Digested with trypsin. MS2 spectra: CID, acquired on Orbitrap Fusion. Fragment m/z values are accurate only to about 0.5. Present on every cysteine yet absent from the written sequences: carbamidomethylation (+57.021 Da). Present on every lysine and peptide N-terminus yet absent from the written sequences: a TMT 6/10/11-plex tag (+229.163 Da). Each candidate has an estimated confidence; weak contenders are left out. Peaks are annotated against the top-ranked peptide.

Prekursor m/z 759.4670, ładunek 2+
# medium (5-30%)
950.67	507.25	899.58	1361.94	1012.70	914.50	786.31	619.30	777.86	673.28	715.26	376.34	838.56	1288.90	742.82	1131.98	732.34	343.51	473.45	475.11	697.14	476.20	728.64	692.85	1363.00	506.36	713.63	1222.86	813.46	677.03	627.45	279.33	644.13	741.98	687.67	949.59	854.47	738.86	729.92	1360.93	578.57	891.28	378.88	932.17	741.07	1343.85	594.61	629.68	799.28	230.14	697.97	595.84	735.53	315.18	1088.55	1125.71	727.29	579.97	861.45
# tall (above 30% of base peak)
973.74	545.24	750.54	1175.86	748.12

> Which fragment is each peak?
- 506.36: y4
- 619.30: y5
- 732.34: y6
- 973.74: y9
- 1088.55: y10
- 1175.86: y11
- 545.24: b3
- 673.28: b5
- 786.31: b6
- 899.58: b7
- 1012.70: b8
- 1125.71: b9
- 1343.85: b11
- 315.18: a1
- 750.54: prec-H2O^2

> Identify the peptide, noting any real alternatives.
- LSDGALLLIFAR (prob. 99%)